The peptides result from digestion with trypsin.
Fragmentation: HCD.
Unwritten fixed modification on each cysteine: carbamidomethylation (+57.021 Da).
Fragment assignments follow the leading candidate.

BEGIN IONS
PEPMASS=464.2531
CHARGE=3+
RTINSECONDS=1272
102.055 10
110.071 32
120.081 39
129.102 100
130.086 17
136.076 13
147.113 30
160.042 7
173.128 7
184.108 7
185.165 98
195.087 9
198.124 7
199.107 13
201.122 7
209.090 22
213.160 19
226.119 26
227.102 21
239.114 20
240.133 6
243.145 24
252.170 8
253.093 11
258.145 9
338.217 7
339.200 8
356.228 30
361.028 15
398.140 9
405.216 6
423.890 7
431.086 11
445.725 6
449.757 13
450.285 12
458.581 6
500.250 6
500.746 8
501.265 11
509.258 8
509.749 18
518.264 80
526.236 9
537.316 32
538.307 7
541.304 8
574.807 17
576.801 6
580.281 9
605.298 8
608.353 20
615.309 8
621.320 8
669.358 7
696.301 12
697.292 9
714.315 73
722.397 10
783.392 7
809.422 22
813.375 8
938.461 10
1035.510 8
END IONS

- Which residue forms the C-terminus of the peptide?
  K = lysine.

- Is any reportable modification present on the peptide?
  No, nothing to report.

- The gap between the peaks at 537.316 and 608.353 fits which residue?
  A gap of 71.037 fits alanine (A), residue mass 71.037.

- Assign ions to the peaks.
  147.113 → y1 +K
450.285 → y3 +FR
537.316 → y4 +S
608.353 → y5 +A
722.397 → y6 +N
809.422 → y7 +S
405.216 → y7++
938.461 → y8 +E
1035.510 → y9 +P
518.264 → y9++
574.807 → y10++ +I
243.145 → b2 +NK
356.228 → b3 +I
669.358 → b6 +PES
783.392 → b7 +N
129.102 → y1-H2O
130.086 → y1-NH3
509.258 → y9-H2O++
509.749 → y9-NH3++
226.119 → b2-NH3
338.217 → b3-H2O
339.200 → b3-NH3
458.581 → precursor-NH3+++
102.055 → imm(E)
120.081 → imm(F)

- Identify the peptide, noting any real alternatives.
  NKIPESNASFRK, high

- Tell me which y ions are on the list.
  y1, y3, y4, y5, y6, y7, y8, y9 and y10.

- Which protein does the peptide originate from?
  A-kinase anchor protein 6 (AKAP6, Q13023), residues 1709 to 1720.

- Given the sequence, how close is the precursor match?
  Computed m/z 464.2528, giving +0.7 ppm error.